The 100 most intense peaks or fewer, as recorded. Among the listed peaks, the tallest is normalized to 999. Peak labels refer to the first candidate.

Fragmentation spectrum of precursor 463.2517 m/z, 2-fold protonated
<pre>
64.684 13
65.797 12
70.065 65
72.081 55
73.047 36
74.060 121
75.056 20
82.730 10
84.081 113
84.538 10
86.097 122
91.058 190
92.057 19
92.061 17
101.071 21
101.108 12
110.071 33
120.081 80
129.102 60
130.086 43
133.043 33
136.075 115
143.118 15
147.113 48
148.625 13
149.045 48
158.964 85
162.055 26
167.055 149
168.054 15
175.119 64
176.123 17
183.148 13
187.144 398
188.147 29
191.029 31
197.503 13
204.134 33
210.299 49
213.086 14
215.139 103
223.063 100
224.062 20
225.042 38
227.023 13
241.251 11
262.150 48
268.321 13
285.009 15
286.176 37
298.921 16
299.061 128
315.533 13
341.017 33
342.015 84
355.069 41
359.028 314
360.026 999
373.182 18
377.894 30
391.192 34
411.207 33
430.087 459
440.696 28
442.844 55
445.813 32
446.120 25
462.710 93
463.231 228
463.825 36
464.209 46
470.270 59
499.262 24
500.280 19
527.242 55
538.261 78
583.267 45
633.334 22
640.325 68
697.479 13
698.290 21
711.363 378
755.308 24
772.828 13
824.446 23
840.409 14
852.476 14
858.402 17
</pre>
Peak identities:
- 147.113: y1
- 204.134: y2
- 527.242: y5
- 640.325: y6
- 711.363: y7
- 824.446: y8
- 215.139: b2
- 286.176: b3
- 129.102: y1-H2O
- 130.086: y1-NH3
- 74.060: a1
- 187.144: a2
- 84.081: immonium K-NH3
- 86.097: immonium L/I
- 101.108: immonium K
- 188.147: a2 isotope
Top hit: TLAIATEGK with a sodium ion in place of a proton (+21.982 Da); the site is not settled (0.90)
Source protein: Putative sensor protein (NVIE_001930, A0A060HLB0)
Protein's organism: Nitrososphaera viennensis

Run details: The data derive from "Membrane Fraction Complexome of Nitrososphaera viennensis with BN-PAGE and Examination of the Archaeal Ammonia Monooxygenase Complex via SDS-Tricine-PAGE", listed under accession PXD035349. The biological material was derived from Nitrososphaera viennensis EN76. Experimental condition: strain: EN76; material: membrane fraction; medium: freshwater medium with ammonium chloride and pyruvate; setting: continuous bioreactor culture; extract: n-dodecyl-beta-D-maltoside solubilised membrane proteins, gel bands. Cleavage enzyme: trypsin. Tandem mass spectra were obtained on Q Exactive HF. The software merged each recognised isotope cluster into one peak at charge 1.